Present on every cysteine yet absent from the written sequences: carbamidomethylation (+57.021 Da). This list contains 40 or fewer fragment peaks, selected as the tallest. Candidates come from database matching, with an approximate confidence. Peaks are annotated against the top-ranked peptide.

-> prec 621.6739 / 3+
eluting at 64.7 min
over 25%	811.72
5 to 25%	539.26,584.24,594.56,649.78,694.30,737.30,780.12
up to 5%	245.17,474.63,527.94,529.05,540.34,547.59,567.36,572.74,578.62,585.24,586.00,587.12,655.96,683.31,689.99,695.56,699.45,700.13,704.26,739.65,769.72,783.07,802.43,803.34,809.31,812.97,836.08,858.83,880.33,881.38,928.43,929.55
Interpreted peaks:
mz,ion
584.24,y15³⁺
694.30,y5
739.65,y12²⁺
783.07,y13²⁺
809.31,y6
811.72,y14²⁺
880.33,y7
881.38,y7+i
ID: LKGSIRQSLADYRNLE (confidence 99%)
Formula: C80H135N25O26
Mass error: -0.6 ppm
Intensity explained: 55%
Backbone bonds with an ion: 7 of 15
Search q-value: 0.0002
Source protein: GrpE protein homolog, mitochondrial (mge1, O43047)
Location: 77-92
Protein's organism: Schizosaccharomyces pombe
Stretches of unproven order: I5-L9, Y12-E16

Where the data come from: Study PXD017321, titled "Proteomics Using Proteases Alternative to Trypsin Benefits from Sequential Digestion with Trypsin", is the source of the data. Taxonomy: Schizosaccharomyces pombe OY26. Cells lysed in RIPA with protease inhibitors, short in-gel run on 4-12% Bis-Tris gel, reduction/alkylation, in-gel digestion (AspN or GluC, 16 h), C18 StageTip desalting; nanoLC C18 110 min gradient, Orbitrap Elite, top-20 CID in ion trap. Sample details: strain: oy26; material: whole cell lysate; extract: in-gel digest with GluC. Enzymatic digestion was performed using Glu-C. Spectra were recorded on LTQ Orbitrap Elite using CID fragmentation. Fragments were measured at unit resolution, so match them within 0.5 m/z.